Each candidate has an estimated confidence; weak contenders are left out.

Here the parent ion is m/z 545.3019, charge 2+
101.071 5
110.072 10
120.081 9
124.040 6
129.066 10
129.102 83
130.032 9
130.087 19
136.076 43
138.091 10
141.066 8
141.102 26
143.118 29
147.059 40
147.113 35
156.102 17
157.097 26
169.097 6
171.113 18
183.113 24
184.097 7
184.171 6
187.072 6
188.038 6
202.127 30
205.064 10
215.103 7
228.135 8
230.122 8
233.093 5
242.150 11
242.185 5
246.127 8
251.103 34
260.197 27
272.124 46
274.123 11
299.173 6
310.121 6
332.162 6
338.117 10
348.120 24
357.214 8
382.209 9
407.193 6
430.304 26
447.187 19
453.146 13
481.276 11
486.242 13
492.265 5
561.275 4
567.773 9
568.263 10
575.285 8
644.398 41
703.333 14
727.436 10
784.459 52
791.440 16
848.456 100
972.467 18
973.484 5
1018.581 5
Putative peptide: AGLGM[+15.9949]VDGILK
Estimated probability: 99%
Competing matches: none close
Explained intensity: 46% | Source protein: Uracil phosphoribosyltransferase (upp, P39149) | Residues: 80-90 | Species: Bacillus subtilis | Observed mass: 1088.589 Da
Matched peaks: 101.071 -> a2+, 129.066 -> b2+, 129.102 -> y1-H2O+, 130.087 -> y1-NH3+, 147.113 -> y1+, 228.135 -> GLG internal, 242.150 -> b3+, 242.185 -> y2-H2O+, 260.197 -> y2+, 272.124 -> VDG internal, 299.173 -> b4+, 382.209 -> b5-CH4SO+, 430.304 -> y4+, 481.276 -> y9++, 644.398 -> y6+, 727.436 -> y7-CH4SO+, 784.459 -> y8-CH4SO+, 791.440 -> y7+, 848.456 -> y8+

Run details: Sample from Bacillus subtilis subsp. subtilis str. 168. Sample details: strain: 168. Digestion was done with trypsin. These spectra were measured on Q Exactive.